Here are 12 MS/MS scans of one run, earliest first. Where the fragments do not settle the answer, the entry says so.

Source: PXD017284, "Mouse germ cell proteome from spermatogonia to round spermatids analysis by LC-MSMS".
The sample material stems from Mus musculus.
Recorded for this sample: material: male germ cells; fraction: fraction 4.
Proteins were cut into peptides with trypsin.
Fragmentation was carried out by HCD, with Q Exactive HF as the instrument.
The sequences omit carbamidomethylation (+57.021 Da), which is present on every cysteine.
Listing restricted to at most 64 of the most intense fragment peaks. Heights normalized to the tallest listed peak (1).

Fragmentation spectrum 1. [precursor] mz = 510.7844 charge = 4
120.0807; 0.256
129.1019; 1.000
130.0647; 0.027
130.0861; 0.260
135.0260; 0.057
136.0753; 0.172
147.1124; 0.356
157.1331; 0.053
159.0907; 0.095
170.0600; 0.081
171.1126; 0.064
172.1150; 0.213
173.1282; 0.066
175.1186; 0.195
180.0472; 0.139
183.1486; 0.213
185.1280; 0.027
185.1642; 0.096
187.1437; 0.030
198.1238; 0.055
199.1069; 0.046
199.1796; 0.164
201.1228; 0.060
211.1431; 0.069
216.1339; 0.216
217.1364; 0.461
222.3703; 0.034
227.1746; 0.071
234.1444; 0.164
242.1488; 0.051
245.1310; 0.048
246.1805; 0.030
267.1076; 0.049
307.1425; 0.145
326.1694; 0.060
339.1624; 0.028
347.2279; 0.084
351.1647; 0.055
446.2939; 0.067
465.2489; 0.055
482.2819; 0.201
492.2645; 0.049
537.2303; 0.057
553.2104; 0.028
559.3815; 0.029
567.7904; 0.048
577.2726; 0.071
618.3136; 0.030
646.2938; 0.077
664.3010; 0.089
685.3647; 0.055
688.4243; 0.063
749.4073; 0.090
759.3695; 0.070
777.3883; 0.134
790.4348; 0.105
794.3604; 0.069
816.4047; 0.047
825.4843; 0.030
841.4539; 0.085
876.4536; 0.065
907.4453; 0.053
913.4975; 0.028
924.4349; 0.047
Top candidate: MISKPIDSKDVHELVLSK isolated at M+1
How sure: 0.99
PTMs: none
Cleavages seen: 10 of 17
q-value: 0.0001
Species: Mus musculus
Observed mass: 2039.108 Da (M+1 peak)
Peaks accounted for:
y1-18 129.1019
y1-17 130.0861
y1 147.1124
y2-18 216.1339
a2 217.1364
y2 234.1444
b2 245.1310
internal PID 326.1694
y3 347.2279
y4 446.2939
b9-17^2+ 492.2645
y5 559.3815
y12^2+ 685.3647
y6 688.4243
y14^2+ 790.4348
y7 825.4843

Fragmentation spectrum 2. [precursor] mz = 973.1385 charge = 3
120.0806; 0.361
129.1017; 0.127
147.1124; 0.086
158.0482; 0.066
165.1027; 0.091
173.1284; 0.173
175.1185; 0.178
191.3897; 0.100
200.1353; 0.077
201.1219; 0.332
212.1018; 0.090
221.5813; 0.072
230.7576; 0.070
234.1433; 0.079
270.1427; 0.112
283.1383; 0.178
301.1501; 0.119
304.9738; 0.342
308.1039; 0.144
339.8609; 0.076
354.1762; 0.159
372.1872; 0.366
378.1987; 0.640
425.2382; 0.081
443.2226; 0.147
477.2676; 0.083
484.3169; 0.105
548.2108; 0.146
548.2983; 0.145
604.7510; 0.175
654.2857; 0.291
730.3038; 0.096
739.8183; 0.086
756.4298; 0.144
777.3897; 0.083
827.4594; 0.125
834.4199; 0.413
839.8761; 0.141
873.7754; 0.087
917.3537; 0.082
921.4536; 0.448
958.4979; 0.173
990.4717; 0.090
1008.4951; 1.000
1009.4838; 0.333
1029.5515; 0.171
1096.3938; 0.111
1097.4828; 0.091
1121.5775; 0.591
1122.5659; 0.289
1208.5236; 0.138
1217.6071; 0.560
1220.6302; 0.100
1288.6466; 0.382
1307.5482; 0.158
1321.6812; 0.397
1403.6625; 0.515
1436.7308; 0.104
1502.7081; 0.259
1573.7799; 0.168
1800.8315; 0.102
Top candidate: FCKYEHDDIVSTVTVLSSGTQAVSGSK isolated at M+2
How sure: 0.99
PTMs: only the fixed ones
Cleavages seen: 16 of 26
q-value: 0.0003
Species: Mus musculus
Observed mass: 2916.394 Da (M+2 peak)
Peaks accounted for:
imm F 120.0806
y1-18 129.1017
y1 147.1124
internal TV-28 173.1284
internal TV 201.1219
y2 234.1433
internal TQA-18 283.1383
internal TQA 301.1501
b2 308.1039
y4 378.1987
y5 477.2676
b8^2+ 548.2108
y6 548.2983
b9^2+ 604.7510
b10^2+ 654.2857
b12-17^2+ 739.8183
y8 777.3897
y9 834.4199
b14-17^2+ 839.8761
y10 921.4536
y11-18 990.4717
y11 1008.4951
y12 1121.5775
b9 1208.5236
y13 1220.6302
b10 1307.5482
y14 1321.6812

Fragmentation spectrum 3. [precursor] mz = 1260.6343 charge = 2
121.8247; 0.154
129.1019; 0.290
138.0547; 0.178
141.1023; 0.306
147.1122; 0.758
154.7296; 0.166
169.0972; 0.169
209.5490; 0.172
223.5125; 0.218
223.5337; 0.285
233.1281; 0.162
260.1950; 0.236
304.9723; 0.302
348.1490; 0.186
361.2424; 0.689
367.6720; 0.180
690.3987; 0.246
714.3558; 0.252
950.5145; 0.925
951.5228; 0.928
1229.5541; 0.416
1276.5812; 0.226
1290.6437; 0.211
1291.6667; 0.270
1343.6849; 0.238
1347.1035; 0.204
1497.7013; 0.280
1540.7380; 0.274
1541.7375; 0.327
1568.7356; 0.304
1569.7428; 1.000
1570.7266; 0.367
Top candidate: APPYREPSWGSPATAPYSLETLK isolated at M+2
How sure: 0.90
PTMs: none
Cleavages seen: 8 of 22
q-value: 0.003
Species: Mus musculus
Observed mass: 2519.254 Da (M+2 peak)
Peaks accounted for:
y1-18 129.1019
a2 141.1023
y1 147.1122
b2 169.0972
y2 260.1950
y3 361.2424
y6 690.3987
b6 714.3558
y8 950.5145
y8 M+1 951.5228
b14 1497.7013
a15 1540.7380
a15 M+1 1541.7375
b15 1568.7356
b15 M+1 1569.7428

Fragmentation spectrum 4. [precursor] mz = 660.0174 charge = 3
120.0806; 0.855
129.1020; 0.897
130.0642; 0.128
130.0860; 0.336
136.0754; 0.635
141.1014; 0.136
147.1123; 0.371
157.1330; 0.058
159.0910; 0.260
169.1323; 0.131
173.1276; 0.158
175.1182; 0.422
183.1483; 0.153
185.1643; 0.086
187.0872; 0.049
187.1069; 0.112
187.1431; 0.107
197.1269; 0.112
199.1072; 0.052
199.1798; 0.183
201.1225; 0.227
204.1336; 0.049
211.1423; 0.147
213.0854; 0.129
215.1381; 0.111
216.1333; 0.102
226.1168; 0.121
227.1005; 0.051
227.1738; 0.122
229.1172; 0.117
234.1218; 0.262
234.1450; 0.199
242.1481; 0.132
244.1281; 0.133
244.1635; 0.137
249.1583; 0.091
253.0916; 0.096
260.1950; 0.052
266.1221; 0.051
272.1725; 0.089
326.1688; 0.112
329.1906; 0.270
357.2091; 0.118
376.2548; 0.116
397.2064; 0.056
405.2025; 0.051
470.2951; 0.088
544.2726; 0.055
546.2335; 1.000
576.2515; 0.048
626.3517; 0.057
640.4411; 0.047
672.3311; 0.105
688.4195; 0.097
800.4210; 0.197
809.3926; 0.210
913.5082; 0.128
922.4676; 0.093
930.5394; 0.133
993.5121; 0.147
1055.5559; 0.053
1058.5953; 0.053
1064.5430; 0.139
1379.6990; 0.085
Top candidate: KDLIQSDIAALHQFYSK isolated at M+1
How sure: 0.99
PTMs: none
Cleavages seen: 14 of 16
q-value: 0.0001
Species: Mus musculus
Observed mass: 1977.030 Da (M+1 peak)
Peaks accounted for:
imm F 120.0806
y1-18 129.1020
y1-17 130.0860
imm Y 136.0754
y1 147.1123
y3^2+ 199.1072
a2 216.1333
b2-18 226.1168
b2-17 227.1005
y2 234.1450
b2 244.1281
b3 357.2091
y3 397.2064
y6^2+ 405.2025
b4 470.2951
y4 544.2726
internal HQFY 576.2515
y5 672.3311
b7 800.4210
y6 809.3926
b8 913.5082
y7 922.4676
y8 993.5121
b10 1055.5559
y9 1064.5430
y12 1379.6990

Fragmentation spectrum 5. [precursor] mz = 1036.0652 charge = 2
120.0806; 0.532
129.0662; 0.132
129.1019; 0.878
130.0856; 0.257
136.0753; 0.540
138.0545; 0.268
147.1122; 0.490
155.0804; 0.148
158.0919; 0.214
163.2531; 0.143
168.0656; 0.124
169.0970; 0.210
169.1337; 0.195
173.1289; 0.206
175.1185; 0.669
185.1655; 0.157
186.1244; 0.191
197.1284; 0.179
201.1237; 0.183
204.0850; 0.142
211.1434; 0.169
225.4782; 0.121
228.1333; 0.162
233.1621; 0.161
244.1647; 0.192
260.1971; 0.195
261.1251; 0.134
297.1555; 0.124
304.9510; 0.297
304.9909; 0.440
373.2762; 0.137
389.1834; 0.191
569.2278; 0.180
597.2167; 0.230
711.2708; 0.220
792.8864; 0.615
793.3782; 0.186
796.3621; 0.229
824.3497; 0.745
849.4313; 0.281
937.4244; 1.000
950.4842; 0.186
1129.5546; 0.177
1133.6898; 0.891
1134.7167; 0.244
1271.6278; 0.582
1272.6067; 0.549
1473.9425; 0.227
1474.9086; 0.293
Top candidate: DSEQHGGLIPVHSLNLLLK isolated at M+1
How sure: 0.90
PTMs: none
Cleavages seen: 8 of 18
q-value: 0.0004
Species: Mus musculus
Observed mass: 2070.116 Da (M+1 peak)
Peaks accounted for:
y1-18 129.1019
y1-17 130.0856
y1 147.1122
internal GGL 228.1333
y2 260.1971
y3 373.2762
a5 569.2278
b5 597.2167
b7 711.2708
b15^2+ 792.8864
b8 824.3497
b16^2+ 849.4313
b9 937.4244
y10 1133.6898
y14 1473.9425

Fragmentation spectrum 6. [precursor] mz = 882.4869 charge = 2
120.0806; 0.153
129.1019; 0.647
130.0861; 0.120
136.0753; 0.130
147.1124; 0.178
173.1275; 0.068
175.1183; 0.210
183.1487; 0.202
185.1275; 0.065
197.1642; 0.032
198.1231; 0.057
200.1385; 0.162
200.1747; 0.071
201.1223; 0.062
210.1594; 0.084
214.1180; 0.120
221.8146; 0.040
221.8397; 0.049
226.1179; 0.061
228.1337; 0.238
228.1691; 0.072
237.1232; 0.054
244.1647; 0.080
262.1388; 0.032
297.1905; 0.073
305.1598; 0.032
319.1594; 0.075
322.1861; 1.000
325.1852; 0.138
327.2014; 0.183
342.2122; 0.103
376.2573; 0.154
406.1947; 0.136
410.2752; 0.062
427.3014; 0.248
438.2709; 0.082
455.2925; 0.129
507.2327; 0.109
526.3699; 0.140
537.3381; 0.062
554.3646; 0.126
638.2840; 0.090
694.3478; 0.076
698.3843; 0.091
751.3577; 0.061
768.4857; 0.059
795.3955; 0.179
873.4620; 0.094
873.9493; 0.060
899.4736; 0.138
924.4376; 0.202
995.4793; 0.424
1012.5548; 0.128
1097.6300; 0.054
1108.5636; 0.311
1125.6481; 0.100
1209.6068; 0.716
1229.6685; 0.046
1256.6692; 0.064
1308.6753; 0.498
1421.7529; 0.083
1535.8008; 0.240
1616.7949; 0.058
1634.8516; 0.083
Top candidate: KVNIVTLAETGSLDFR isolated at M+1
How sure: 0.99
PTMs: none
Cleavages seen: 11 of 15
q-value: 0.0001
Species: Mus musculus
Observed mass: 1762.959 Da (M+1 peak)
Peaks accounted for:
imm F 120.0806
internal VT-28 173.1275
y1 175.1183
internal LA 185.1275
internal NI-28 200.1385
a2 200.1747
internal VT 201.1223
b2-18 210.1594
internal VN 214.1180
internal NI 228.1337
b2 228.1691
y2-17 305.1598
y2 322.1861
b3-17 325.1852
internal VNI 327.2014
b3 342.2122
a4 427.3014
b4-17 438.2709
b4 455.2925
a5 526.3699
b5-17 537.3381
b5 554.3646
y6 694.3478
y7 795.3955
y8 924.4376
y9 995.4793
y10 1108.5636
y11 1209.6068
y12 1308.6753
y13 1421.7529
y14 1535.8008

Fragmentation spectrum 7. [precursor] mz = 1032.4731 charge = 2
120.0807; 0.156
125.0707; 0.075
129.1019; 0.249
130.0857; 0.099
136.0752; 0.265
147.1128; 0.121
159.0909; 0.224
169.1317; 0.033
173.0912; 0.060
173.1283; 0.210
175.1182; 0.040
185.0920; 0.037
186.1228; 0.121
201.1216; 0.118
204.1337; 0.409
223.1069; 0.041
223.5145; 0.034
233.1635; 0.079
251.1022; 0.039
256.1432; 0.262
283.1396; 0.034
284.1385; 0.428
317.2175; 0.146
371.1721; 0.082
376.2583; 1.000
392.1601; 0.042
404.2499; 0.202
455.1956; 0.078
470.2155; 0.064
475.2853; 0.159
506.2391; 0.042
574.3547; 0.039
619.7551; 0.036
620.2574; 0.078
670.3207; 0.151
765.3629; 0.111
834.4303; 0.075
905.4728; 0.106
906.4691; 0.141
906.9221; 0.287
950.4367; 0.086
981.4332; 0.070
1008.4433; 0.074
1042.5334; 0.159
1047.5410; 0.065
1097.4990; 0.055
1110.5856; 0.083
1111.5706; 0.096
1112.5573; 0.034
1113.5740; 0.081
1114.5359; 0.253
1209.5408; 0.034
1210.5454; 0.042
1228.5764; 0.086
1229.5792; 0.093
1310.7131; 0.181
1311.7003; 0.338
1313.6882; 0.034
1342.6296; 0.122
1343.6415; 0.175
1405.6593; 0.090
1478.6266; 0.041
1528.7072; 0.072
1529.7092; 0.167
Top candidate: YSPWWN(+0.98)DAHAEMVASLGK isolated at M+1
How sure: 0.90
PTMs: deamidation on N6
Cleavages seen: 13 of 17
Species: Mus musculus
Observed mass: 2062.932 Da (M+1 peak)
Peaks accounted for:
y1-18 129.1019
y1-17 130.0857
imm Y 136.0752
y1 147.1128
imm W 159.0909
y2-18 186.1228
y2 204.1337
a2 223.1069
b2 251.1022
y3 317.2175
internal SPW 371.1721
y4 404.2499
internal PWW 470.2155
y5 475.2853
y6 574.3547
y14^2+ 765.3629
y8 834.4303
y9 905.4728
y9 M+1 906.4691
y16^2+ 906.9221
y17^2+ 950.4367
y10 1042.5334
y11 1113.5740
y14 1529.7092

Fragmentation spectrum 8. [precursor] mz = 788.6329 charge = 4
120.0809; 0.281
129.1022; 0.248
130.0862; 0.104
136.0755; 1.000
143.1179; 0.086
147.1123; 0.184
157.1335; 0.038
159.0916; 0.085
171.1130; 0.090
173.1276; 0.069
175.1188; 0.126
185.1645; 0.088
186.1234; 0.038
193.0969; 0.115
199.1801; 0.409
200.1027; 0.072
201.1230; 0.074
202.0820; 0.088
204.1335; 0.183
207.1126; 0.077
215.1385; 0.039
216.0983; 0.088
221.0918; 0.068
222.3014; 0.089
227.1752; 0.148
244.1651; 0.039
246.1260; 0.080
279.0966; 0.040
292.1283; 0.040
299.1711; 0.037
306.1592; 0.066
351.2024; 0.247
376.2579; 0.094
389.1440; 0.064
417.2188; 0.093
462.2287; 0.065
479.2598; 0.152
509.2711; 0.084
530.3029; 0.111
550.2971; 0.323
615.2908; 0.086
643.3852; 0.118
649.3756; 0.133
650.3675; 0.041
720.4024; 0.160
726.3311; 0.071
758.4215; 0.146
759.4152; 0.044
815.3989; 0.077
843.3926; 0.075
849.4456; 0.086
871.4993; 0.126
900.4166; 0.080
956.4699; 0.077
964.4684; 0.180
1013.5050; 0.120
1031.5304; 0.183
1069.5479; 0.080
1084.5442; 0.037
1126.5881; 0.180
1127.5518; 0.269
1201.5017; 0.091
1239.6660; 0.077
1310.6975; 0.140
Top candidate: LLAETHYQLGLAYGYNSQYDEAVAQFGK isolated at M+2
How sure: 0.95
PTMs: none
Cleavages seen: 13 of 27
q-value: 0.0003
Species: Mus musculus
Observed mass: 3150.502 Da (M+2 peak)
Peaks accounted for:
imm F 120.0809
y1-18 129.1022
y1-17 130.0862
imm Y 136.0755
internal LG-28 143.1179
y1 147.1123
internal LG 171.1130
y2-18 186.1234
internal YG-28 193.0969
a2 199.1801
internal AQ 200.1027
internal NS 202.0820
y2 204.1335
internal SQ 216.0983
internal YG 221.0918
b2 227.1752
internal YD 279.0966
internal YQ 292.1283
internal QLG 299.1711
y3 351.2024
y4-17 462.2287
y4 479.2598
y5 550.2971
y7 720.4024
y8 849.4456
b8 956.4699
y9 964.4684
b10 1126.5881
b11 1239.6660
b12 1310.6975

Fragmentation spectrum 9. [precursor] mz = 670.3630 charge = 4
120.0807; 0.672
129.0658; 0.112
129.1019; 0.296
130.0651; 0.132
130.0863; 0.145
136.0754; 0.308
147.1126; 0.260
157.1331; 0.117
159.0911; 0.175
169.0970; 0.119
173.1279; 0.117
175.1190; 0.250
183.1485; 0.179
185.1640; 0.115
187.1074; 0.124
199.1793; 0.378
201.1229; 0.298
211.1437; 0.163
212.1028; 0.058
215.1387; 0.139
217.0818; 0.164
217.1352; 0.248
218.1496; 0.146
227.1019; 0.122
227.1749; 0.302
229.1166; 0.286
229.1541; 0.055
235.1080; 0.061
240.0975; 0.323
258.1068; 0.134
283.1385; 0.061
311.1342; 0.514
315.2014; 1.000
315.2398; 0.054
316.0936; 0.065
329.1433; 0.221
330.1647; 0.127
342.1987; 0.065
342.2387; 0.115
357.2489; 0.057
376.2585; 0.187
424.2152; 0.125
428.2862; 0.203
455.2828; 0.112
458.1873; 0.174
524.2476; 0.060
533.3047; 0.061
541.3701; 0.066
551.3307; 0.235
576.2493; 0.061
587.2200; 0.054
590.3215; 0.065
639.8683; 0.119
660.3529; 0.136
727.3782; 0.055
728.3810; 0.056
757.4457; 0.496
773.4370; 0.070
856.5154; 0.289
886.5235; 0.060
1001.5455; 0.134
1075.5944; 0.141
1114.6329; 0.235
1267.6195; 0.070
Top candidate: EQALSALQLEHTSTQALVSELLPAK isolated at M+1
How sure: 0.90
PTMs: none
Cleavages seen: 9 of 24
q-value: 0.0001
Species: Mus musculus
Observed mass: 2677.423 Da (M+1 peak)
Peaks accounted for:
y1-18 129.1019
y1-17 130.0863
y1 147.1126
y2-17 201.1229
y2 218.1496
b2-18 240.0975
b2 258.1068
b3-18 311.1342
y3 315.2014
b3 329.1433
internal SEL 330.1647
b4-18 424.2152
y4 428.2862
y5 541.3701
y7 757.4457
y8 856.5154

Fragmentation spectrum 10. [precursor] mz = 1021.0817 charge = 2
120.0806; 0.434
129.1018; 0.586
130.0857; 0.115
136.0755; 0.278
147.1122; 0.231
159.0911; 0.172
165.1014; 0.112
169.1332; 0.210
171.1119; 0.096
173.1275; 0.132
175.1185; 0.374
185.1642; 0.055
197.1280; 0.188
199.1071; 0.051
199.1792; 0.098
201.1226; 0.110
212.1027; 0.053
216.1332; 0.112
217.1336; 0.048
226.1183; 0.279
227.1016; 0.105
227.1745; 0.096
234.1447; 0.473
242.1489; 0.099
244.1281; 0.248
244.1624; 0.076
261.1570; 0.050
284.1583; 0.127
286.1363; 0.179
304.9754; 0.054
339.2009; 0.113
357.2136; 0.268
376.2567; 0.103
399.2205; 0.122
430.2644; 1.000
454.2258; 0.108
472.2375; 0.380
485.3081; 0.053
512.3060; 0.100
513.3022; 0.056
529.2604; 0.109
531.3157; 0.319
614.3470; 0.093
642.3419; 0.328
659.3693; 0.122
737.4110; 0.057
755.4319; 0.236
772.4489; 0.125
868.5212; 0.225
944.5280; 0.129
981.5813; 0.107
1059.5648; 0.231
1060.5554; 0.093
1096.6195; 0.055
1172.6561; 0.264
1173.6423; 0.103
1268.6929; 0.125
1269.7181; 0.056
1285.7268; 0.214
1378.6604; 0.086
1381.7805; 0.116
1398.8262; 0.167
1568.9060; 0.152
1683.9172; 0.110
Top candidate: KDLN(+0.98)GILLLDTALQTPVSK isolated at M+1
How sure: 0.90
PTMs: deamidation on N4
Cleavages seen: 15 of 18
Species: Mus musculus
Observed mass: 2040.149 Da (M+1 peak)
Peaks accounted for:
y1-18 129.1018
y1-17 130.0857
y1 147.1122
internal PV-28 169.1332
internal GI 171.1119
internal PV 197.1280
internal TP 199.1071
internal IL-28 199.1792
a2 216.1332
b2-18 226.1183
b2-17 227.1016
internal IL 227.1745
y2 234.1447
internal LQ 242.1489
b2 244.1281
internal PVS 284.1583
internal LN(+0.98)G 286.1363
b3-18 339.2009
b3 357.2136
internal LN(+0.98)GI 399.2205
y4 430.2644
b4-18 454.2258
b4 472.2375
y5-18 513.3022
b5 529.2604
y5 531.3157
a6 614.3470
b6 642.3419
y6 659.3693
b7-18 737.4110
b7 755.4319
y7 772.4489
b8 868.5212
y9 944.5280
b9 981.5813
y10 1059.5648
b10 1096.6195
y11 1172.6561
b12 1268.6929
y12 1285.7268
b13 1381.7805
y13 1398.8262
y15 1568.9060

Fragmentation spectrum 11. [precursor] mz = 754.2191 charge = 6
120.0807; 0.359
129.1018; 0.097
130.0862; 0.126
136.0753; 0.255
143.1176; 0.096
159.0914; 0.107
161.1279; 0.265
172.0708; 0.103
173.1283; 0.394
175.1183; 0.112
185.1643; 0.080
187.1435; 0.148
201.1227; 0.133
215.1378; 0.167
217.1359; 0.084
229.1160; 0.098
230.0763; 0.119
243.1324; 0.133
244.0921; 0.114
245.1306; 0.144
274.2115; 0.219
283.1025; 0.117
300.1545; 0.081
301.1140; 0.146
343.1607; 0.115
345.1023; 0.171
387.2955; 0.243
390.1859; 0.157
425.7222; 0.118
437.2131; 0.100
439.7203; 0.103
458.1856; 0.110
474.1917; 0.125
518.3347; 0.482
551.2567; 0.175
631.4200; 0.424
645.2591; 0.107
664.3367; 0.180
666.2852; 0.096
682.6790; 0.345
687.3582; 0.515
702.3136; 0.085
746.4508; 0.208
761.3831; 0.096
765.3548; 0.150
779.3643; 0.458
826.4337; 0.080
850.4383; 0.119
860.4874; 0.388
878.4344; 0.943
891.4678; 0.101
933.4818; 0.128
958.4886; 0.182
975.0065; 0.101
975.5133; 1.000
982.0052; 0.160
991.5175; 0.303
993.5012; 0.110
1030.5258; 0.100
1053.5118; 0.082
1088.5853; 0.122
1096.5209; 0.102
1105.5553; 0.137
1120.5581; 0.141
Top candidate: NLLEM(+15.99)TFECQNLGKLTTVQIGHDNSGLLAKWLVDCVMVR isolated at M+1
How sure: 0.25
Other contenders: N(+0.98)LLEM(+15.99)TFECQNLGKLTTVQIGHDNSGLLAKWLVDCVMVR (0.25); other (0.50)
A deamidated peptide is hard to tell from a heavier isotope of the unmodified one.
Observed mass: 4519.271 Da (M+1 peak)
Peaks accounted for under the best match:
imm F 120.0807
imm W 159.0914
y6^2+ 390.1859
y7^2+ 439.7203
y5 664.3367
y6 779.3643
y7 878.4344
y8 991.5175

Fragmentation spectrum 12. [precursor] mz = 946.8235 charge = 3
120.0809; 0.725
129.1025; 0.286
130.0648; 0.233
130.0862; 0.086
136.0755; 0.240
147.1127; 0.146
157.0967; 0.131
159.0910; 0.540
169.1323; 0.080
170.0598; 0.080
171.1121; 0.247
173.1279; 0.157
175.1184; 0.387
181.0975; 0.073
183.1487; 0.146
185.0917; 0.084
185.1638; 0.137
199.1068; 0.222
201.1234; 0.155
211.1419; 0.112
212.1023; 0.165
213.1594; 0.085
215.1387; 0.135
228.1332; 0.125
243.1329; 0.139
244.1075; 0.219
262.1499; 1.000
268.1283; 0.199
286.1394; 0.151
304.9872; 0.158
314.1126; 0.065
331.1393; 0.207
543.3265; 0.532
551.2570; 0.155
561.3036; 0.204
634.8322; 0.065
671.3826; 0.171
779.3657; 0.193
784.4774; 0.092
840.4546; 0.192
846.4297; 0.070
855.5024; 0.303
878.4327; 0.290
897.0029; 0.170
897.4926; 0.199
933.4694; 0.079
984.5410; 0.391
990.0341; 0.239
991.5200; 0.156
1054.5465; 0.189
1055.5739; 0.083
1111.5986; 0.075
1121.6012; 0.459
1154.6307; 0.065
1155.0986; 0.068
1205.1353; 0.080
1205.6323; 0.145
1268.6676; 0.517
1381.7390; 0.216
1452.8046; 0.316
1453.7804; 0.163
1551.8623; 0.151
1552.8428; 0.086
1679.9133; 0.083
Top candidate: WGSPTSLEGELGAVAIFHEALQPSALR isolated at M+2
How sure: 0.99
PTMs: none
Cleavages seen: 17 of 26
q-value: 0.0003
Species: Mus musculus
Observed mass: 2837.449 Da (M+2 peak)
Peaks accounted for:
imm F 120.0809
internal SP-28 157.0967
imm W 159.0910
internal LG 171.1121
internal SL-28 173.1279
y1 175.1184
internal PT-18 181.0975
internal SP 185.0917
internal PT 199.1068
internal SL 201.1234
internal LE-28 215.1387
internal GAV 228.1332
internal LE 243.1329
b2 244.1075
internal SPT-18 268.1283
internal SPT 286.1394
b3 331.1393
y5 543.3265
y10^2+ 561.3036
y11^2+ 634.8322
y6 671.3826
y16^2+ 840.4546
y8 855.5024
y17^2+ 897.0029
y9 984.5410
y19^2+ 990.0341
y20^2+ 1054.5465
y10 1121.6012
y23^2+ 1205.1353
y23^2+ M+1 1205.6323
y11 1268.6676
y12 1381.7390
y13 1452.8046
y14 1551.8623
y16 1679.9133